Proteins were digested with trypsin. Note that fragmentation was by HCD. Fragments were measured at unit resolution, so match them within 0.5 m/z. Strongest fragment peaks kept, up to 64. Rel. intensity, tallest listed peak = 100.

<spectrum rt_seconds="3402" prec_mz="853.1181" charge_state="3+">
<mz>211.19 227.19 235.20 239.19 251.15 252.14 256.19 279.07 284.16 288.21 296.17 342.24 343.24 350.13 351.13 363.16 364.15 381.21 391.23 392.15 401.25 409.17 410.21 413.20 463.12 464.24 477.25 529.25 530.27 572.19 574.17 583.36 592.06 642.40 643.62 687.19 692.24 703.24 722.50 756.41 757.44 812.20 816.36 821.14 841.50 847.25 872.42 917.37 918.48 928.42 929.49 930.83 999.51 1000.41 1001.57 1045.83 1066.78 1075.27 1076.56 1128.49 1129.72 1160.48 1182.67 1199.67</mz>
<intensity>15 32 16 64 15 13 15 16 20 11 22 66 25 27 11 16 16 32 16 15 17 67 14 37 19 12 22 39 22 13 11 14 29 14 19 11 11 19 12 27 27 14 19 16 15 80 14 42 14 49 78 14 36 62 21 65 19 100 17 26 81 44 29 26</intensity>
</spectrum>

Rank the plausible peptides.
* HTGLPWELGLAEAHQTLMLNGLR, firm

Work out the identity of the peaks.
{"a2": 211.19, "b2": 239.19, "y2": 288.21, "b3": 296.17, "b4-H2O": 391.23, "b4": 409.17, "b4 isotope": 410.21, "y5": 572.19, "y10(2+)": 592.06, "b6 or y12(2+)": 692.24, "y6": 703.24, "y7": 816.36, "b15(2+)": 821.14, "precursor-H2O(3+)": 847.25, "y8": 917.37, "y8 isotope": 918.48, "b17(2+)": 928.42, "y9": 1045.83, "y19(2+)": 1075.27, "a10": 1076.56, "y21(2+)": 1160.48, "y10": 1182.67}

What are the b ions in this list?
b2, b3, b4, b15 and b17.

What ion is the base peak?
The peak at m/z 1075.27 is y19(2+): the last 19 residues (PWELGLAEAHQTLMLNGLR), charge 2+.